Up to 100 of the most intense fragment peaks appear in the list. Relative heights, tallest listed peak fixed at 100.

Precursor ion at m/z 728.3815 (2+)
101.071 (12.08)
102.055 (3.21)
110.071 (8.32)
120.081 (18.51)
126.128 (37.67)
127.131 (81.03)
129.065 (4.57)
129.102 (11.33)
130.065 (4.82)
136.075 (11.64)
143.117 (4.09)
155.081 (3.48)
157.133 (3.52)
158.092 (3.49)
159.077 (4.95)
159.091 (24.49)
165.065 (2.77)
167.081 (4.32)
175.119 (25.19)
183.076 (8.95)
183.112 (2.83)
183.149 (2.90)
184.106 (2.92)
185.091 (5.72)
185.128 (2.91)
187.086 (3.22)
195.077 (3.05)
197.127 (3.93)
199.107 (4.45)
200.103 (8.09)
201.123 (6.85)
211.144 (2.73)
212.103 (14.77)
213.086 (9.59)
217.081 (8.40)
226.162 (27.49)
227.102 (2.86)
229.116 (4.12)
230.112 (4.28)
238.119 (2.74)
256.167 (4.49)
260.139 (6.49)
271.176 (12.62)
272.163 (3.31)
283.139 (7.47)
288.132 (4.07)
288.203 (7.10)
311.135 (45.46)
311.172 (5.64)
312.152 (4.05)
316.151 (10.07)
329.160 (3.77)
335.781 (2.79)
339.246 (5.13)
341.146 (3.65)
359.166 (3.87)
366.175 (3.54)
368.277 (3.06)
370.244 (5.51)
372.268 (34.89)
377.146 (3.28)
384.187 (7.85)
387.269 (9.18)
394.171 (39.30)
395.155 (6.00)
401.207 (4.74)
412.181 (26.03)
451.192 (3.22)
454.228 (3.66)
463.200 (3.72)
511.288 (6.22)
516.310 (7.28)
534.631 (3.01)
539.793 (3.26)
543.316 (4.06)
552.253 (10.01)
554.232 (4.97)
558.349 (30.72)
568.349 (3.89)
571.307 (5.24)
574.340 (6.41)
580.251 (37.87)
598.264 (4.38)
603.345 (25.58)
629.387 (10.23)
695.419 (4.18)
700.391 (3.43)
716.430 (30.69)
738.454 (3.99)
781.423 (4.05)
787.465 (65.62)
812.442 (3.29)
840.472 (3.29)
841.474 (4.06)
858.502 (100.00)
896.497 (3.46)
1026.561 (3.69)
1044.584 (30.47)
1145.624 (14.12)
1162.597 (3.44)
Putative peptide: (-17.03)-QAQTWAALSEVLR [99%]
Modifications: cyclisation to pyroglutamate on the N-terminus; Molecular formula: C65H102N18O20; Mass error: -2.3 ppm; Intensity explained: 58%; Cleavages seen: 11 of 12; Source protein: Inositol-1-monophosphatase (KCV87_12900, A0AA45R6B5); Neutral mass: 1454.748 Da
Peak labels: {"y8": 858.50, "y7": 787.47, "b3": 311.14, "b4-H2O": 394.17, "b5-H2O": 580.25, "y6": 716.43, "y9": 1044.58, "b4": 412.18, "y5": 603.35, "y1": 175.12, "imm W": 159.09, "int QT-H2O": 212.10, "y10": 1145.62, "y2-NH3": 271.18, "imm Q": 101.07, "int SEV": 316.15, "y3": 387.27, "b2": 183.08, "int SE": 217.08, "int AQ": 200.10, "a4": 384.19, "a3": 283.14, "y4": 516.31, "y2": 288.20, "int LS": 201.12, "int TW-CO": 260.14, "b4-NH3": 395.16, "y3-NH3": 370.24, "int AAL": 256.17, "b5": 598.26, "int QT": 230.11, "int EV": 229.12, "int TW": 288.13, "y8-NH3": 841.47, "int WAA": 329.16, "y9-H2O": 1026.56, "int AL-CO": 157.13, "y1-NH3": 158.09, "a2": 155.08, "imm E": 102.06, "int AL": 185.13, "int LS-H2O": 183.11, "b2-H2O": 165.07}

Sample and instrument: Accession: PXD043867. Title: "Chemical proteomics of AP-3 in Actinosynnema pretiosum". Source species: Actinosynnema pretiosum. Mycelial lysate incubated with probe, UV 365 nm crosslinking, click to biotin-azide, streptavidin enrichment, on-bead trypsin digestion, TMT 126 (dead-YNE) / 127 (QG-YNE) labelling; nanoLC PepMap C18, Orbitrap Fusion Lumos. Sample details: strain: ATCC 31280; material: mycelium cell lysate; genotype: wild type; extract: photoaffinity probe pull-down, streptavidin enrichment; tmt mix: dead-YNE control probe (126) and QG-YNE AP-3 probe (127). For digestion, trypsin was used. The peptide ions were fragmented by HCD; the mass spectrometer was Orbitrap Fusion Lumos.